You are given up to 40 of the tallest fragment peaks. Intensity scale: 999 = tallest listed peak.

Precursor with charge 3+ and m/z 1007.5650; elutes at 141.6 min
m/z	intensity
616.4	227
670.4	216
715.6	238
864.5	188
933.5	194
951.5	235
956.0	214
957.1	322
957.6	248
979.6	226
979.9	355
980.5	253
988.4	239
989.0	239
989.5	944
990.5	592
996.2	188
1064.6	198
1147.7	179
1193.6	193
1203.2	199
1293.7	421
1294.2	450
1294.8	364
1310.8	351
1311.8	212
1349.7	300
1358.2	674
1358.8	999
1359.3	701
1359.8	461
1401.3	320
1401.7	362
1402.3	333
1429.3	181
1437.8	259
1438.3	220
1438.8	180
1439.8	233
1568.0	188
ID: (+304.21)-EAGGNMSIQFLGTVYK(+304.21)VNILTR at M+1
Confidence: favoured
Alternatives: (+304.21)-EAGGNMSIQ(+0.98)FLGTVYK(+304.21)VNILTR (outside chance)
Either deamidation, or the instrument picked a heavier isotope.
Source protein: Propionyl-CoA carboxylase alpha chain, mitochondrial (PCCA, P05165) | Residues: 620-641 | Protein's organism: Homo sapiens | Observed mass: 3019.673 Da (M+1 peak)
Interpreted peaks for the first candidate:
  616.4 y5
  670.4 b10(2+)
  715.6 y6
  864.5 b6
  933.5 b7-18
  951.5 b7
  1064.6 b8
  1147.7 y7
  1193.6 b17-18(2+)
  1293.7 y21(2+)
  1310.8 y8
  1311.8 y8+i
  1568.0 y11

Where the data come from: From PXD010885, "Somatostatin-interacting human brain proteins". The sample originates from Homo sapiens. Affinity capture interactome study identifying human brain proteins that bind somatostatin. Biotinylated SST28, SST14 and a truncated control peptide (SST14Δ7–10) were used as baits on streptavidin beads with frontal lobe extracts from three non-dementia brains; eluates were iTRAQ 8-plex labelled and pooled for relative quantitation. The sample: material: brain frontal lobe extract; clinical group: non-dementia postmortem; extract: streptavidin affinity capture eluate with biotinylated somatostatin peptide baits; mixed baits: SST28, SST14, SST14Δ7–10 control. The proteins were cleaved with trypsin. The instrument in this experiment was Orbitrap Fusion ETD; ions were fragmented by CID. MS2 resolution: low (0.5 m/z tolerance).